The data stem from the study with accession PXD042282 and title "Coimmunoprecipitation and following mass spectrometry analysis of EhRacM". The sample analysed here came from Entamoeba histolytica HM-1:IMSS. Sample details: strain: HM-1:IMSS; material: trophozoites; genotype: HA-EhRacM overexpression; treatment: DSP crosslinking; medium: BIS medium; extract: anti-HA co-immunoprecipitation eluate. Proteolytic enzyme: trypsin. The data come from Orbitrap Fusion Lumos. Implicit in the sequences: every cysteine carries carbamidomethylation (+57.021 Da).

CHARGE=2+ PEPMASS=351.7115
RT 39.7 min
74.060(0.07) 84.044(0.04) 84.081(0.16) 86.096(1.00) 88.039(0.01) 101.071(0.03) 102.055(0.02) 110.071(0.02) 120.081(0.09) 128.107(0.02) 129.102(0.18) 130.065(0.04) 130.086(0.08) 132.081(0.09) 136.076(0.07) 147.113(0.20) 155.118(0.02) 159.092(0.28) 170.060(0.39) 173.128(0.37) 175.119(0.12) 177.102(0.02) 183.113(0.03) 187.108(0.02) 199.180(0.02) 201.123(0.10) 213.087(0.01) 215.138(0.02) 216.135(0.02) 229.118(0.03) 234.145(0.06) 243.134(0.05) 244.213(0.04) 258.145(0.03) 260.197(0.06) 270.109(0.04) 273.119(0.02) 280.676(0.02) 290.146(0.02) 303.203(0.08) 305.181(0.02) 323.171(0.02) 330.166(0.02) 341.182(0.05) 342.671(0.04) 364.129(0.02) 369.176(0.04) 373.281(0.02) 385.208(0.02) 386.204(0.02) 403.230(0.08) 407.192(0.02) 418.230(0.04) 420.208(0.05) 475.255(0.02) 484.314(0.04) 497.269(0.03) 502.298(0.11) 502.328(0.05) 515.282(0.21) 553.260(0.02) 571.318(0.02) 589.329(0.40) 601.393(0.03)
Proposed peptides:
1. ISGGGAIK - very likely, 95%
Mass error: +1.8 ppm | Explained intensity: 51% | Cleavages seen: 5 of 7 | Source protein: Methyltransferase NSUN5 (EHI_118860, C4LYN4) | Protein positions: 84-91 | Organism: Entamoeba histolytica | Neutral mass: 701.408 Da
Annotated peaks: 147.113 = y1 | 260.197 = y2 | 502.298 = y6 | 589.329 = y7 | 201.123 = b2 | 258.145 = b3 | 129.102 = y1-H2O | 130.086 = y1-NH3 | 571.318 = y7-H2O | 183.113 = b2-H2O | 173.128 = a2 | 84.081 = immonium K-NH3 | 86.096 = immonium L/I